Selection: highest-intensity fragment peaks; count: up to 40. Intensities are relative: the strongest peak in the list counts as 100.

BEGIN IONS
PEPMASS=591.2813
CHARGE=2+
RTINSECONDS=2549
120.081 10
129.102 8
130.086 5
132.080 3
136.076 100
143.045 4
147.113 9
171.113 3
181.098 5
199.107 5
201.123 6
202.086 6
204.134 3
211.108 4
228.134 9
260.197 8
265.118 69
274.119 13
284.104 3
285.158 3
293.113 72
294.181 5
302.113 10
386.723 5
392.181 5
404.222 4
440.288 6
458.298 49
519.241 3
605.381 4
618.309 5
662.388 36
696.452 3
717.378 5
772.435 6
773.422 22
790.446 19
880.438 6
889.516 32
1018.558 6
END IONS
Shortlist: {"DWYVVDAEGK": 0.99}
Modifications: none | Mass error: +6.8 ppm | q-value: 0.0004 | Precursor neutral mass: 1180.548 Da | Residues the ladder does not order: D1-W2, D6-E8
Annotation: 129.102: y1-H2O; 130.086: y1-NH3; 136.076: Y immonium; 147.113: y1; 204.134: y2; 274.119: a2; 284.104: b2-H2O; 302.113: b2; 519.241: y5; 618.309: y6; 717.378: y7; 880.438: y8

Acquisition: Cysts and early stolons lysed, reduced/alkylated, proteolytically digested and cleaned up; label-free LC-MS/MS on an Orbitrap instrument; data processed in Proteome Discoverer. The sample: organism: Turritopsis sp; material: early stolon; treatment: mechanical injury. The sample was digested using trypsin. Mass spectrometer LTQ Orbitrap, fragmentation HCD.